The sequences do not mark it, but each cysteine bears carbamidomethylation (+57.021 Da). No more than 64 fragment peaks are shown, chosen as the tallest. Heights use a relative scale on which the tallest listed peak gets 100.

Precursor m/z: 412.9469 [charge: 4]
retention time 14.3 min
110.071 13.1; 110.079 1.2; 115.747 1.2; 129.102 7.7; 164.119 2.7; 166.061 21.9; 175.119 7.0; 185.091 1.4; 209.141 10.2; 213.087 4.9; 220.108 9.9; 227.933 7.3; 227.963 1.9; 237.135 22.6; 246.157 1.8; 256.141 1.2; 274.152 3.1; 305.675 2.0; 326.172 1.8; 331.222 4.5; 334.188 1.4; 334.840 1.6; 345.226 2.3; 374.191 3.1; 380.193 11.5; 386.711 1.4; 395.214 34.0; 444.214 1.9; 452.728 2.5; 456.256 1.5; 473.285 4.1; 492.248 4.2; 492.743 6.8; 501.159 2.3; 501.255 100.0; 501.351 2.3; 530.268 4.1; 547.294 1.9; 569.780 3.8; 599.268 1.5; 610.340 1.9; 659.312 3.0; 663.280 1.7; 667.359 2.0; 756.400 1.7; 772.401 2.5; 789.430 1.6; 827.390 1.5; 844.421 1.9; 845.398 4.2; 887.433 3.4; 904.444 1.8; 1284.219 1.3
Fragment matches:
* 175.119 = y(1)
* 246.157 = y(2)
* 345.226 = y(3)
* 473.285 = y(4)
* 610.340 = y(5)
* 305.675 = y(5)++
* 667.359 = y(6)
* 334.188 = y(6)++
* 456.256 = y(4)-NH3
* 110.071 = immonium H
Likeliest peptide: LKEGEM[+15.9949]M[+15.9949]MGHQVAR, outside chance, 35%; else LKEGEM[+15.9949]MM[+15.9949]GHQVAR, outside chance, 30%; else LKEGEMM[+15.9949]M[+15.9949]GHQVAR, outside chance, 25%
Too few site-determining ions to place the modification firmly.
Protein match: 15-oxoprostaglandin 13-reductase (Ptgr1, A0AAX6PE84)
Position in protein: 57-70

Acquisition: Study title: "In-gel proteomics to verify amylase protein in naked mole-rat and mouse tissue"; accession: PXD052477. Species listed for the study: Mus musculus and Heterocephalus glaber. Sample details: extract: in-gel tryptic digest. Enzyme: trypsin. Instrument: Orbitrap Exploris 480; fragmentation: HCD.